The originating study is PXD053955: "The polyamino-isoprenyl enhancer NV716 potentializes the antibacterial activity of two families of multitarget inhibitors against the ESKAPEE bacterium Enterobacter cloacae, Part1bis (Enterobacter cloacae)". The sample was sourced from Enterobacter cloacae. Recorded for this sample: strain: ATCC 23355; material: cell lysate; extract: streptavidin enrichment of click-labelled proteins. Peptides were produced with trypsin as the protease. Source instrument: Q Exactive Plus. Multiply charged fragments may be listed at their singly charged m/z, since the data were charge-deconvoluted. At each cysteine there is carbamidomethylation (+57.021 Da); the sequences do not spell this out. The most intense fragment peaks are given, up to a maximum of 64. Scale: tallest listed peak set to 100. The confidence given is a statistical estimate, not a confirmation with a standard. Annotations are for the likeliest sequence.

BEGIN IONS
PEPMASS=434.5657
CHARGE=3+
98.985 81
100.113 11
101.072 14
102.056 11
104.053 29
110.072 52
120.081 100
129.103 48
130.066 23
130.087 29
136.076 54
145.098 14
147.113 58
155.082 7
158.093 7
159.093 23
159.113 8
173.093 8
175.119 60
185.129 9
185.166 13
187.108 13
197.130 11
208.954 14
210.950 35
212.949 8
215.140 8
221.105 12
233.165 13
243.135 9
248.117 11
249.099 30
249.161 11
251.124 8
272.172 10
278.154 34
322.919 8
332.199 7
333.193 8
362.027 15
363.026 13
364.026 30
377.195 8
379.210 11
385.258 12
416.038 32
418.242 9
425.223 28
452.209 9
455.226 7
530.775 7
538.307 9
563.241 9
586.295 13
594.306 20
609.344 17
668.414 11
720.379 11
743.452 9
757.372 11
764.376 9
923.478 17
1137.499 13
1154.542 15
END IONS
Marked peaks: 147.113 y1 +K | 278.154 y2 +M | 425.223 y3 +F | 538.307 y4 +L | 609.344 y5 +A | 923.478 y7 +WQ | 530.775 y8(2+) +H | 379.210 b3 +LQH | 129.103 y1-18 | 130.087 y1-17 | 720.379 y6-17 | 586.295 y9-17(2+) | 332.199 internal ALF | 101.072 Imm-Q | 104.053 Imm-M | 110.072 Imm-H | 120.081 Imm-F | 159.093 Imm-W
Top hit: LQHWQALFMK
How sure: 99%
Chemical formula: C62H92N16O13S
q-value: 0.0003
Precursor neutral mass: 1300.675 Da
Order taken from the database: L1-Q2, W4-Q5